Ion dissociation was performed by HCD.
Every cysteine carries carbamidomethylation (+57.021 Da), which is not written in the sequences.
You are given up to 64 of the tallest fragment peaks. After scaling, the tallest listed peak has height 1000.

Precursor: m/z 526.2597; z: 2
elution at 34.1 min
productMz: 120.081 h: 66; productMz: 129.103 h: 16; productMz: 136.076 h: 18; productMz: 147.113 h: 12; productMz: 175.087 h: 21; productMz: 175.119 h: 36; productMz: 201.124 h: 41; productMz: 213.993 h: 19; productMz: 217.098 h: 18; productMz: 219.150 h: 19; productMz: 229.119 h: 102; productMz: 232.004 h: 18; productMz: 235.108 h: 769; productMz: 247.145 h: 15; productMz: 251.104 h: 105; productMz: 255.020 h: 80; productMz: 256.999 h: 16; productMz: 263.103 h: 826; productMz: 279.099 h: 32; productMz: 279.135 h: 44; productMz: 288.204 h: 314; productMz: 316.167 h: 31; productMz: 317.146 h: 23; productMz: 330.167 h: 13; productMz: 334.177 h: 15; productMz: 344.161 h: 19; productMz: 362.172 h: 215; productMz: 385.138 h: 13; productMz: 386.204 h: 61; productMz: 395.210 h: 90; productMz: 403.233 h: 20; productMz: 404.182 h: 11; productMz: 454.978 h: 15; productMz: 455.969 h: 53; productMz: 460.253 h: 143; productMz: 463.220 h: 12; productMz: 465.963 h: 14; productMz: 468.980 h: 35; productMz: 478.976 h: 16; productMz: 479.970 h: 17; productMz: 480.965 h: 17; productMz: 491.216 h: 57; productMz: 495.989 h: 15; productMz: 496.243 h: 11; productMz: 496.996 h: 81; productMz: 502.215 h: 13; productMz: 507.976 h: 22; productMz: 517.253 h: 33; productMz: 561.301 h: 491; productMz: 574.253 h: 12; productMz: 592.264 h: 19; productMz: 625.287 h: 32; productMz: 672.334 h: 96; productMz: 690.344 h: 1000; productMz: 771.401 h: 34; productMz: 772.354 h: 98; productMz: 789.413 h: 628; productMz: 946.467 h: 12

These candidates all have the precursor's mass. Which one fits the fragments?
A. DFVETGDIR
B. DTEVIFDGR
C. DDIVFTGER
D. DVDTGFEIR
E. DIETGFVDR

Pick A, DFVETGDIR. b and y ions matched in the spectrum: 12 for A, 1 for B, 1 for C, 2 for D and 2 for E.

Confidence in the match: 0.99
Peak identities: 120.081: imm F, 175.119: y1, 201.124: int VE-CO, 219.150: int FV-CO, 229.119: int VE, 235.108: a2, 247.145: int FV, 263.103: b2, 288.204: y2, 330.167: int VET, 334.177: a3, 344.161: b3-H2O, 362.172: b3, 386.204: y3-NH3, 395.210: y7^2, 403.233: y3, 460.253: y4, 463.220: a4, 491.216: b4, 517.253: parent-H2O^2, 561.301: y5, 574.253: b5-H2O, 592.264: b5, 672.334: y6-H2O, 690.344: y6, 771.401: y7-H2O, 789.413: y7